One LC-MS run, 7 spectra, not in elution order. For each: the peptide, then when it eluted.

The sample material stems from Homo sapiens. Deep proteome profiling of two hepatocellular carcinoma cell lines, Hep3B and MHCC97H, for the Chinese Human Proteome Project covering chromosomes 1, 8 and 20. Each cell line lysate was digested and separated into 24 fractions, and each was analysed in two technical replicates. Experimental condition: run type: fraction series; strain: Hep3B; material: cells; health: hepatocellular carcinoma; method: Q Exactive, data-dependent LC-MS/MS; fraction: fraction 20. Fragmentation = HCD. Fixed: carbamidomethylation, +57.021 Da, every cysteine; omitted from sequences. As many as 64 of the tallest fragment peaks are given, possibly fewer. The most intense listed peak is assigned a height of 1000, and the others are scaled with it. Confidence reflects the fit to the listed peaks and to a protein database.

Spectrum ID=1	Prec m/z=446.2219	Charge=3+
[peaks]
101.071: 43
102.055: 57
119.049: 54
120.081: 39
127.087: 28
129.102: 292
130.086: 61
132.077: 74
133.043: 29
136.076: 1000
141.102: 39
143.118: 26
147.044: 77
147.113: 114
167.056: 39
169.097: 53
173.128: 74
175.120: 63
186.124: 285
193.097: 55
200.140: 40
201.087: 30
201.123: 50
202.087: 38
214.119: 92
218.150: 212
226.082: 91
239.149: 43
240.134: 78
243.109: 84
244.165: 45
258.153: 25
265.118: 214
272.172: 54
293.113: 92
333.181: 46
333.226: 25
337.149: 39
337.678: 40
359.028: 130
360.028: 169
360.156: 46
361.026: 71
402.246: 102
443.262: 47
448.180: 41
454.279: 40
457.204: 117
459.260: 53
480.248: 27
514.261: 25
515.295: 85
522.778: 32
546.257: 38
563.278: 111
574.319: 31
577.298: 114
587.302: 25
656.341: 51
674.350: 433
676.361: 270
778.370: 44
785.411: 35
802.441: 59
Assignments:
147.113 → y1 +K
218.150 → y2 +A
333.181 → y3 +D
480.248 → y4 +F
577.298 → y5 +P
674.350 → y6 +P
337.678 → y6++
802.441 → y7 +K
522.778 → y9++ +NQ
587.302 → y10++ +E
293.113 → b2 +YE
129.102 → y1-H2O
130.086 → y1-NH3
200.140 → y2-H2O
201.123 → y2-NH3
656.341 → y6-H2O
785.411 → y7-NH3
514.261 → y9-NH3++
265.118 → a2
243.109 → internal NQ
360.156 → internal PFD
101.071 → Imm-Q
102.055 → Imm-E
120.081 → Imm-F
136.076 → Imm-Y
Peptide call: YENQKPPFDAK
Estimated probability: 0.99
Other possibilities: none
Recorded at 14.4 min

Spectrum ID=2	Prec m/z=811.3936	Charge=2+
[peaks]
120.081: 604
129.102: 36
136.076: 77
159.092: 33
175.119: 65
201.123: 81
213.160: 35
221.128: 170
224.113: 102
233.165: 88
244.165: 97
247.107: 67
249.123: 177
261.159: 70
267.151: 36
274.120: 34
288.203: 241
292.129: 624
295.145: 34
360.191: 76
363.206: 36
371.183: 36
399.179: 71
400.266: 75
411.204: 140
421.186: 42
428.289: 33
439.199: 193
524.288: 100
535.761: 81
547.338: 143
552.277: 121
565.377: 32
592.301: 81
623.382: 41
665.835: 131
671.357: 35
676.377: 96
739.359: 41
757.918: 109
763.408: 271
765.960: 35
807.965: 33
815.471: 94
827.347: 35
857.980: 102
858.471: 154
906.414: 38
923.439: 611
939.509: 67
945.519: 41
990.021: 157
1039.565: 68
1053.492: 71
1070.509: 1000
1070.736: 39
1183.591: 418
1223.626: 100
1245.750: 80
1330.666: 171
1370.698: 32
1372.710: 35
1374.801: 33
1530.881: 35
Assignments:
244.165 → y2 +PK
400.266 → y3 +R
547.338 → y4 +F
676.377 → y5 +E
763.408 → y6 +S
923.439 → y7 +C
1070.509 → y8 +F
535.761 → y8++
1183.591 → y9 +L
592.301 → y9++
1330.666 → y10 +F
665.835 → y10++
292.129 → b3 +SGF
439.199 → b4 +F
552.277 → b5 +L
129.102 → y1-H2O
906.414 → y7-NH3
1053.492 → y8-NH3
274.120 → b3-H2O
421.186 → b4-H2O
411.204 → a4
524.288 → a5
233.165 → internal FL-CO
261.159 → internal FL
267.151 → internal FF-CO
295.145 → internal FF
120.081 → Imm-F
Peptide call: SGFFLFCSEFRPK
Estimated probability: 0.99
Other possibilities: none
Recorded at 42.6 min

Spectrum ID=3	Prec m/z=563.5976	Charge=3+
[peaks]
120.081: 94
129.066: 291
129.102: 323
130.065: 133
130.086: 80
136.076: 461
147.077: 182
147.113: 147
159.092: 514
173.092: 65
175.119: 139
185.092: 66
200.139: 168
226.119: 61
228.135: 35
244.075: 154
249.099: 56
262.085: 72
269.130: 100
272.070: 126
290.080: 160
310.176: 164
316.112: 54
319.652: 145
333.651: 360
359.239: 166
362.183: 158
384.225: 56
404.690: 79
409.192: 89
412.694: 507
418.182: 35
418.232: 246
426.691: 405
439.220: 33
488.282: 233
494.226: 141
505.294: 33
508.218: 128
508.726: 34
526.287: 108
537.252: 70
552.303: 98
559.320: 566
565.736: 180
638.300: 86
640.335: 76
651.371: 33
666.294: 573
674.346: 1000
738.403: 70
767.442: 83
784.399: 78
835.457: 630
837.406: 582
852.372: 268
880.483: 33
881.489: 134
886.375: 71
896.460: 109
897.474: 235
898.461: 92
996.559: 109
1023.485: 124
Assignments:
175.119 → y1 +R
359.239 → y3 +IA
488.282 → y4 +E
559.320 → y5 +A
674.346 → y6 +D
837.406 → y7 +Y
1023.485 → y8 +W
409.192 → b3 +HRD
537.252 → b4 +Q
269.130 → b4++
666.294 → b5 +E
333.651 → b5++
852.372 → b6 +W
426.691 → b6++
508.218 → b7++ +Y
565.736 → b8++ +D
418.182 → b6-NH3++
638.300 → a5
316.112 → internal DAE
136.076 → Imm-Y
159.092 → Imm-W
Peptide call: HRDQEWYDAEIAR
Estimated probability: 0.99
Other possibilities: none
Recorded at 22.8 min

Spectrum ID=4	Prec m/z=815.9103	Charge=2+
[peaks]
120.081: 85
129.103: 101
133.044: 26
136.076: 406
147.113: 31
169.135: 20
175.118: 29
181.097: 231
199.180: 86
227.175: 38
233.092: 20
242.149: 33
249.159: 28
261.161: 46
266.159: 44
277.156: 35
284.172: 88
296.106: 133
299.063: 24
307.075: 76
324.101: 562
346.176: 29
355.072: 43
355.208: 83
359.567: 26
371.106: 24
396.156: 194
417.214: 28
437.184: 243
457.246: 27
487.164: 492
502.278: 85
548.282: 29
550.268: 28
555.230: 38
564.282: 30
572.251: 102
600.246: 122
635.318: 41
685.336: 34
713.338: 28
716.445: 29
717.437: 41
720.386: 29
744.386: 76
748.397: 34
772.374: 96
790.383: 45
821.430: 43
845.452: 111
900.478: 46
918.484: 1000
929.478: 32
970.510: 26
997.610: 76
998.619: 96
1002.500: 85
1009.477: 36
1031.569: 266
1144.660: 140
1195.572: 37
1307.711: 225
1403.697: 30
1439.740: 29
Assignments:
147.113 → y1 +K
284.172 → y2 +H
355.208 → y3 +A
502.278 → y4 +F
720.386 → y6 +FA
821.430 → y7 +T
918.484 → y8 +P
1031.569 → y9 +L
1144.660 → y10 +L
1307.711 → y11 +Y
324.101 → b2 +YC
487.164 → b3 +Y
600.246 → b4 +L
713.338 → b5 +L
129.103 → y1-H2O
900.478 → y8-H2O
296.106 → a2
572.251 → a4
685.336 → a5
199.180 → internal LL-CO
227.175 → internal LL
249.159 → internal YL-CO
277.156 → internal YL
346.176 → internal PTF
417.214 → internal PTFA
437.184 → internal CYL
550.268 → internal CYLL
564.282 → internal PTFAF
635.318 → internal PTFAFA
120.081 → Imm-F
133.044 → Imm-C(cam)
136.076 → Imm-Y
Peptide call: YCYLLPTFAFAHK
Estimated probability: 0.99
Other possibilities: none
Recorded at 42.5 min

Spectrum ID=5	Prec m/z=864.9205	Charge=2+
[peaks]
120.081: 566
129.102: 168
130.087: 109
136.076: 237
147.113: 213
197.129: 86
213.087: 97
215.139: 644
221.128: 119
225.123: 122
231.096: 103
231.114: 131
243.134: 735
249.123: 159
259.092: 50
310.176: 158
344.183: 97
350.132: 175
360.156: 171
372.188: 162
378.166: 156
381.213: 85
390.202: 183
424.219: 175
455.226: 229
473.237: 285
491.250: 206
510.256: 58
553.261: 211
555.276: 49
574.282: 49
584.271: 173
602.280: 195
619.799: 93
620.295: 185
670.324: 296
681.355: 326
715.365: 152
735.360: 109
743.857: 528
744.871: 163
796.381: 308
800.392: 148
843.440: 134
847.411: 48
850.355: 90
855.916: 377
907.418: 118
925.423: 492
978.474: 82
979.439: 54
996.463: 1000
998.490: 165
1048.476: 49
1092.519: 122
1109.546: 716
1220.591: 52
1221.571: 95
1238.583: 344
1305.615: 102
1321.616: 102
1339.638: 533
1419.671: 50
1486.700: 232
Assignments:
147.113 → y1 +K
310.176 → y2 +Y
424.219 → y3 +N
553.261 → y4 +E
681.355 → y5 +K
796.381 → y6 +D
925.423 → y7 +E
996.463 → y8 +A
1109.546 → y9 +L
555.276 → y9++
1238.583 → y10 +E
619.799 → y10++
1339.638 → y11 +T
670.324 → y11++
1486.700 → y12 +F
743.857 → y12++
800.392 → y13++ +L
243.134 → b2 +EL
390.202 → b3 +F
491.250 → b4 +T
620.295 → b5 +E
1048.476 → b9
1305.615 → b11 +KE
1419.671 → b12 +N
129.102 → y1-H2O
130.087 → y1-NH3
907.418 → y7-H2O
979.439 → y8-NH3
1092.519 → y9-NH3
1220.591 → y10-H2O
1221.571 → y10-NH3
1321.616 → y11-H2O
225.123 → b2-H2O
372.188 → b3-H2O
473.237 → b4-H2O
602.280 → b5-H2O
715.365 → b6-H2O
215.139 → a2
855.916 → prec-H2O++
213.087 → internal TE-H2O
221.128 → internal FT-CO
231.096 → internal TE
231.114 → internal FT-H2O
249.123 → internal FT
344.183 → internal TEL
360.156 → internal FTE-H2O
378.166 → internal FTE
120.081 → Imm-F
136.076 → Imm-Y
Peptide call: ELFTELAEDKENYK
Estimated probability: 0.99
Other possibilities: none
Recorded at 31.4 min

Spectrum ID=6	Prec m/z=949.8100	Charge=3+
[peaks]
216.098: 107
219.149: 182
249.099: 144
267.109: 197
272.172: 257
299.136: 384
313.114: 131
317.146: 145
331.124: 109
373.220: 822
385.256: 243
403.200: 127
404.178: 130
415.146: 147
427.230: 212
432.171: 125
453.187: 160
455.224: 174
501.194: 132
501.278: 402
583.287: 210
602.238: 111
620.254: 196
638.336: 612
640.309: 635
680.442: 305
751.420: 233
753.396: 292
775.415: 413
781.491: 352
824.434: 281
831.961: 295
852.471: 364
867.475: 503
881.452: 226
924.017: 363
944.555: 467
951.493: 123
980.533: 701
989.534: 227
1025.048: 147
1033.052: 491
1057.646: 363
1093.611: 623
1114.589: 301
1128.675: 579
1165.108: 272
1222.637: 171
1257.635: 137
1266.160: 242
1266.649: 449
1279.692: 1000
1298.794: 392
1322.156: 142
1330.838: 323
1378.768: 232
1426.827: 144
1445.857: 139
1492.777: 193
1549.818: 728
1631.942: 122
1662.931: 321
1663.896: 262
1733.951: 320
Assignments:
373.220 → y3 +PTR
501.278 → y4 +Q
638.336 → y5 +H
751.420 → y6 +L
852.471 → y7 +T
980.533 → y8 +Q
1093.611 → y9 +L
1279.692 → y10 +W
1378.768 → y11 +V
1549.818 → y13 +GN
775.415 → y13++
1662.931 → y14 +L
831.961 → y14++
1733.951 → y15 +A
867.475 → y15++
924.017 → y16++ +L
989.534 → y17++ +M
1033.052 → y18++ +S
1114.589 → y19++ +Y
1165.108 → y20++ +T
1222.637 → y21++ +D
317.146 → b3 +STQ
404.178 → b4 +S
620.254 → b6 +DT
1257.635 → y22-NH3++
299.136 → b3-H2O
501.194 → b5-H2O
602.238 → b6-H2O
216.098 → internal QS
313.114 → internal QSD-H2O
331.124 → internal QSD
403.200 → internal SMLA
432.171 → internal TQSD
Peptide call: STQSDTYSMLALGNVWLQTLHQPTR
Estimated probability: 0.99
Other possibilities: none
Recorded at 53.0 min

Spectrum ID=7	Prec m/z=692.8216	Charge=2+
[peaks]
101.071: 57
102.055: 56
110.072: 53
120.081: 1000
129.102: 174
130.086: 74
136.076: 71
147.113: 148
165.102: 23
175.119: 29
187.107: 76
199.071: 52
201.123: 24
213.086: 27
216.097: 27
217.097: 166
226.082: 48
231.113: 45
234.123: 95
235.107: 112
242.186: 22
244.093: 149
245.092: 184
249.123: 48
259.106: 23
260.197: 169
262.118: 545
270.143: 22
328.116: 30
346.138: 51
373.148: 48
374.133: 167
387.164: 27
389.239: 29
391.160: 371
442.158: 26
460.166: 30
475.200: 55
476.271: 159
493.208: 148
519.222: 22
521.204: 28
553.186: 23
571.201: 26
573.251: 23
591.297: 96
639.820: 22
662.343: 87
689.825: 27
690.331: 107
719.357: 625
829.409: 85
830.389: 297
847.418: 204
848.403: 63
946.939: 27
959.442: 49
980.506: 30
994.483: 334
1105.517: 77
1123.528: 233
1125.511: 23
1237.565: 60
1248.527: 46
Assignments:
147.113 → y1 +K
260.197 → y2 +I
389.239 → y3 +E
476.271 → y4 +S
591.297 → y5 +D
719.357 → y7 +GA
847.418 → y8 +Q
994.483 → y9 +F
1123.528 → y10 +E
1237.565 → y11 +N
262.118 → b2 +FN
391.160 → b3 +E
129.102 → y1-H2O
130.086 → y1-NH3
242.186 → y2-H2O
829.409 → y8-H2O
830.389 → y8-NH3
1105.517 → y10-H2O
245.092 → b2-NH3
373.148 → b3-H2O
374.133 → b3-NH3
521.204 → b4-NH3
234.123 → a2
216.097 → internal NE-CO
226.082 → internal NE-H2O
244.093 → internal NE
519.222 → internal NEFQ
101.071 → Imm-Q
102.055 → Imm-E
120.081 → Imm-F
Peptide call: FNEFQGADSEIK
Estimated probability: 0.99
Other possibilities: none
Recorded at 25.6 min